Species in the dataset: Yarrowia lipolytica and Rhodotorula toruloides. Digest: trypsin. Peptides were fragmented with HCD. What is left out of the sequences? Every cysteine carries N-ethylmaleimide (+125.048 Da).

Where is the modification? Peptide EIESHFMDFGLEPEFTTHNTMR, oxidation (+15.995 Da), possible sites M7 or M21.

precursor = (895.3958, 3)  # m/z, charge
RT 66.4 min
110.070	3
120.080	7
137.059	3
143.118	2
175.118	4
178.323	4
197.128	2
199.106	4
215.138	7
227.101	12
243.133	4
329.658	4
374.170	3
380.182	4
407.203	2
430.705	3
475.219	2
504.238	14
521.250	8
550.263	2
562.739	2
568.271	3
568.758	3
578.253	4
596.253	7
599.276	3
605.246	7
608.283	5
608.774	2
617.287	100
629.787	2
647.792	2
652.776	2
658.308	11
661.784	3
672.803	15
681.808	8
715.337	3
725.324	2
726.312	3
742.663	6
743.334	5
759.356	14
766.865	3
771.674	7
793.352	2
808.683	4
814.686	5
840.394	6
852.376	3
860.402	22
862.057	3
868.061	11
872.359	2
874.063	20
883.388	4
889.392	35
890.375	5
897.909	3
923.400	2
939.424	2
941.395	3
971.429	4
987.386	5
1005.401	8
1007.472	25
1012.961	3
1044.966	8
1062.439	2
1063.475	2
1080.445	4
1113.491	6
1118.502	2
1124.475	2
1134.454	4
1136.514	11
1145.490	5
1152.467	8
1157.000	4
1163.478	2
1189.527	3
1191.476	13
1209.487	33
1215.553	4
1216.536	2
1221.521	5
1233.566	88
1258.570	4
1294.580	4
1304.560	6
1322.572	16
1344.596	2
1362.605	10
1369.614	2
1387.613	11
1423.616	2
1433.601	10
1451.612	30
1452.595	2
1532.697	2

Assigned site M7: EIESHFM(+15.99)DFGLEPEFTTHNTMR. Localization to M7 is in line with y(10)(2+) at 617.287, b(10) at 1209.487 and y(10) at 1233.566; localization to M21 is not.

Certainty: firm, 99%
Peak assignments: y(10)(2+) (617.29), y(10) (1233.57), precursor-H2O(3+) (889.39), b(10) (1209.49), b(12) (1451.61), y(8) (1007.47), y(7) (860.40), precursor-CH4SO(3+) (874.06), b(11) (1322.57), y(11)-H2O(2+) (672.80), y(8)(2+) (504.24), y(6) (759.36), b(10)-H2O (1191.48), internal EP (227.10), y(5) (658.31), b(12)-CH4SO (1387.61), y(9) (1136.51), b(12)-H2O (1433.60), y(11) (1362.61), b(8) (1005.40), y(4) (521.25), y(17)(2+) (1044.97), y(11)(2+) (681.81), b(9) (1152.47), b(10)(2+) (605.25), a(2) (215.14), y(19)(3+) (771.67), imm F (120.08), y(14)(2+) (840.39), y(18)(2+) (1113.49), b(11)-H2O (1304.56), b(8)-H2O (987.39), b(7) (890.38), y(10)-H2O(2+) (608.28), b(6) (743.33), y(20)(2+) (1221.52), b(10)-CH4SO (1145.49), y(20)(3+) (814.69), b(2) (243.13), internal EP-CO (199.11), b(11)-CH4SO (1258.57), b(5)-H2O (578.25), y(1) (175.12), y(16)(2+) (971.43), a(11) (1294.58), y(19)(2+) (1157.00), b(9)-H2O (1134.45), y(6)(2+) (380.18), y(5)(2+) (329.66), y(10)-H2O (1215.55), y(13)(2+) (766.87), y(17)-CH4SO(2+) (1012.96), y(7)(2+) (430.71), y(15)(2+) (897.91), internal PEF (374.17), y(9)(2+) (568.76), b(12)(2+) (726.31), imm H (110.07), a(6) (715.34), y(20)-CH4SO(2+) (1189.53), y(21)(3+) (852.38), b(11)(2+) (661.78), b(8)-CH4SO (941.40), y(10)-NH3 (1216.54), a(12) (1423.62), internal PEFT (475.22), y(16)-CH4SO(2+) (939.42), y(10)-NH3(2+) (608.77), a(9) (1124.48), b(6)-H2O (725.32), y(3) (407.20), y(9)-H2O (1118.50), b(7)-H2O (872.36), y(11)-H2O (1344.60)